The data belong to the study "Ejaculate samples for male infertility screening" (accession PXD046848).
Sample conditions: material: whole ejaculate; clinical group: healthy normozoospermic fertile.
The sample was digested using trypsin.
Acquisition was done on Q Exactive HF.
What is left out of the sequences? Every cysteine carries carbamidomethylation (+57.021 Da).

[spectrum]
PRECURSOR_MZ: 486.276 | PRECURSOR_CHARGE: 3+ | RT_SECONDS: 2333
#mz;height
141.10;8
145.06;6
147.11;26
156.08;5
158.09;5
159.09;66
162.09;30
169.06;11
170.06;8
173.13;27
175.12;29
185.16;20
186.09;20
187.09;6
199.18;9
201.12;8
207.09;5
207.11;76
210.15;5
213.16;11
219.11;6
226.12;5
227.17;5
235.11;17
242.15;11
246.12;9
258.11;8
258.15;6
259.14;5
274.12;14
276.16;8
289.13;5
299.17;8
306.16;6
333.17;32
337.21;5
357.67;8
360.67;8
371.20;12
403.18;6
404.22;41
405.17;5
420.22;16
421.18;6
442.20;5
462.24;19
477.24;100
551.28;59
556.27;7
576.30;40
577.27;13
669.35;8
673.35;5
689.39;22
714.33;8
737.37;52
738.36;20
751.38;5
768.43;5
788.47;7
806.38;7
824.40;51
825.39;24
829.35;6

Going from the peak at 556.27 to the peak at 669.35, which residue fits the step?
Taking the difference yields 113.08, in agreement with leucine or isoleucine (L/I), residue mass 113.08.

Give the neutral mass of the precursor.
First m/z − 1.00728, then × 3: 1455.806 Da.

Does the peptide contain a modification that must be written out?
The answer is no.

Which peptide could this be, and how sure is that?
GQIQEIVLVGGSTR
Match probability: 99%

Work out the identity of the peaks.
158.09 (a(2)); 169.06 (b(2)-NH3); 175.12 (y(1)); 186.09 (b(2)); 259.14 (y(2)-NH3); 299.17 (b(3)); 371.20 (internal IQE); 420.22 (y(4)); 477.24 (y(5)); 556.27 (b(5)); 576.30 (y(6)); 669.35 (b(6)); 689.39 (y(7)); 768.43 (b(7)); 788.47 (y(8))
Apparently also in the isolation window: FSWFAGEK, 2+, precursor 486.24. Ions: 147.11 (y(1)); 235.11 (b(2)); 276.16 (y(2)); 404.22 (y(4)); 421.18 (b(3)); 551.28 (y(5)); 824.40 (y(7))